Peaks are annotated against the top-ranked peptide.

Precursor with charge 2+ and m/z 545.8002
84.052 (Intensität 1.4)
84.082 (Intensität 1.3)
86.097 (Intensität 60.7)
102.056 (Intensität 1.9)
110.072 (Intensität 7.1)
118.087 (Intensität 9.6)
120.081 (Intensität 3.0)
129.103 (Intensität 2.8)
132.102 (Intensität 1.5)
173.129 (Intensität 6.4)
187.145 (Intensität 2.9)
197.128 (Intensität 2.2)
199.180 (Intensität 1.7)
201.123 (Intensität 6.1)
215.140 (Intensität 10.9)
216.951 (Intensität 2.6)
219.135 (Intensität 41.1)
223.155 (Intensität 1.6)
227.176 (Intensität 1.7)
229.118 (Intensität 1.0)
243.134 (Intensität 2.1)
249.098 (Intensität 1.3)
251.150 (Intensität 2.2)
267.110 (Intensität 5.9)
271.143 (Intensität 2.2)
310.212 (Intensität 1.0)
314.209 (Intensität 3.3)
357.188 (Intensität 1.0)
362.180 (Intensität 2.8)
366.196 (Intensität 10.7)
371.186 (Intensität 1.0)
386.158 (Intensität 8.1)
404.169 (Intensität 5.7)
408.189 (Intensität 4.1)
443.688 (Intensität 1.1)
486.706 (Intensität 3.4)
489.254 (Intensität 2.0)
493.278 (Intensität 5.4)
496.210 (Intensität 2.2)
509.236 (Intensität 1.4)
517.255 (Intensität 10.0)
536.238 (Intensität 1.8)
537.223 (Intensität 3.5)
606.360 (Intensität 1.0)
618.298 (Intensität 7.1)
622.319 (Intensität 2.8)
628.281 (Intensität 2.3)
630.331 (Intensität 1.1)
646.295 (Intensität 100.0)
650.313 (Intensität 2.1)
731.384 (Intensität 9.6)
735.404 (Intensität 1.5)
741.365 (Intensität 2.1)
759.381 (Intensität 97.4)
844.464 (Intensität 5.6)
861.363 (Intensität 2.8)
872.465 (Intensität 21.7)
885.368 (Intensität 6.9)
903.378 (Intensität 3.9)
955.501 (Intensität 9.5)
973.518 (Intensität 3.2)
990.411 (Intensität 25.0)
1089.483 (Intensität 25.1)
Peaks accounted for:
  118.087 y1 +V
  219.135 y2 +T
  267.110 b2 +HE
  404.169 b3 +H
  517.255 b4 +I
  646.295 b5 +E
  759.381 b6 +I
  872.465 b7 +L
  973.518 b8 +T
  201.123 y2-H2O
  314.209 y3-H2O
  249.098 b2-H2O
  386.158 b3-H2O
  628.281 b5-H2O
  741.365 b6-H2O
  371.186 b6-H2O^2
  955.501 b8-H2O
  618.298 a5
  731.384 a6
  187.145 int. LT-CO
  197.128 int. LT-H2O
  199.180 int. IL-CO
  215.140 int. LT
  223.155 int. HI-CO
  227.176 int. IL
  243.134 int. IE
  251.150 int. HI
  493.278 int. HIEI
  509.236 int. EHIE
  86.097 Imm-L/I
  102.056 Imm-E
  110.072 Imm-H
Best candidate: HEHIEILTV, almost certain, 99%
Molecular formula: C49H79N13O15 | Monoisotopic mass: 1089.5819 Da | Error: +3.7 ppm | Cleavages seen: 7 of 8 | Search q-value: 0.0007 | Organism: Homo sapiens | Neutral mass: 1089.586 Da | Order not fixed by the main ion series: H1-E2

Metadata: Source organism: Homo sapiens. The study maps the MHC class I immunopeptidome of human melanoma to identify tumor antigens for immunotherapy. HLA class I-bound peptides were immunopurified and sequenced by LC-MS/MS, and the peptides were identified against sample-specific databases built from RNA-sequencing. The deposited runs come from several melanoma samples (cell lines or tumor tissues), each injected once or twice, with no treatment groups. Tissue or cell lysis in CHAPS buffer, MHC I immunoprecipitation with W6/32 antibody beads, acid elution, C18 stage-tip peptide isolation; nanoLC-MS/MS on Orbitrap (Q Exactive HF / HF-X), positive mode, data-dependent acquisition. Sample conditions: extract: MHC class I immunoprecipitated peptides. Undigested sample; no protease applied.